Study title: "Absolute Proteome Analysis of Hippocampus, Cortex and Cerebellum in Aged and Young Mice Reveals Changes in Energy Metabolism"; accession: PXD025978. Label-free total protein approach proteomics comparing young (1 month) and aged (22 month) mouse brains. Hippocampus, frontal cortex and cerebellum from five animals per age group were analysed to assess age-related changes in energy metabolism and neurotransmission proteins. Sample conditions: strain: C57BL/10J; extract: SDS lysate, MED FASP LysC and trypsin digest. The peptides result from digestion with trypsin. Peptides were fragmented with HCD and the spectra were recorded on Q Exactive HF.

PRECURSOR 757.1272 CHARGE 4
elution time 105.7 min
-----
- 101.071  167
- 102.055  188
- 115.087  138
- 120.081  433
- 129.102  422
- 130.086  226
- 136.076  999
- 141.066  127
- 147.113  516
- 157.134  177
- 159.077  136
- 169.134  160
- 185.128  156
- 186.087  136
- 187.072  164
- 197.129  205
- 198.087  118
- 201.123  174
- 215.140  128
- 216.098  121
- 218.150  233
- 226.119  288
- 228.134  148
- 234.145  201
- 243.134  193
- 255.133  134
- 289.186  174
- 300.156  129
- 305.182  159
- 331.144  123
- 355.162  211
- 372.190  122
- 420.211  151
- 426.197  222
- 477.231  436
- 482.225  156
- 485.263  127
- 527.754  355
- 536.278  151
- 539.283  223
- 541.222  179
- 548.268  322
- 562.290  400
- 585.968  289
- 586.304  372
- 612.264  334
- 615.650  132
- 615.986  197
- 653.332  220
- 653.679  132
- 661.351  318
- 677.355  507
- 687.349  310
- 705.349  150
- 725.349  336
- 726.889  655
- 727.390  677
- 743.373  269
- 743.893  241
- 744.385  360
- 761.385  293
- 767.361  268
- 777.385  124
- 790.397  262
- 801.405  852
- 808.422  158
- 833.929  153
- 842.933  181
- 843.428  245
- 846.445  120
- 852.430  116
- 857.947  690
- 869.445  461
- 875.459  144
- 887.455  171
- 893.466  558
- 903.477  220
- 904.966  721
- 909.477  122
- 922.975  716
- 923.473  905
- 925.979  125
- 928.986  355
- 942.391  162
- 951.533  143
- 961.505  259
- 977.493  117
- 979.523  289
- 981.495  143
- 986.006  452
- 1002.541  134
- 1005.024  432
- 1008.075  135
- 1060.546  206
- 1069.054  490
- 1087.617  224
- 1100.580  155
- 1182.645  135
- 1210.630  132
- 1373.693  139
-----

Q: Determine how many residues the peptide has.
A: 28 residues long.

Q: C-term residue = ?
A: K (lysine).

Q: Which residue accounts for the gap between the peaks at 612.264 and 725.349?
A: Observed 113.085, residue mass 113.084, matched to leucine or isoleucine (L/I).

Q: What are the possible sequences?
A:
  ADPQEAINCLNAAIDIYTDMGRFTIAAK	0.99

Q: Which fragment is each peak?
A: 147.113 -> y(1) +K; 218.150 -> y(2) +A; 289.186 -> y(3) +A; 1210.630 -> y(11); 1373.693 -> y(12) +Y; 687.349 -> y(12) 2+; 743.893 -> y(13) 2+ +I; 801.405 -> y(14) 2+ +D; 857.947 -> y(15) 2+ +I; 893.466 -> y(16) 2+ +A; 928.986 -> y(17) 2+ +A; 986.006 -> y(18) 2+ +N; 187.072 -> b(2) +AD; 541.222 -> b(5) +PQE; 612.264 -> b(6) +A; 725.349 -> b(7) +I; 129.102 -> y(1)-H2O; 130.086 -> y(1)-NH3; 201.123 -> y(2)-NH3; 977.493 -> y(18)-NH3 2+; 159.077 -> a(2); 300.156 -> int AID; 331.144 -> int INC; 355.162 -> int PQE; 426.197 -> int PQEA; 539.283 -> int PQEAI; 101.071 -> immonium Q; 102.055 -> immonium E; 120.081 -> immonium F; 136.076 -> immonium Y

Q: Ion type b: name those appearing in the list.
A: b2, b5, b6 and b7.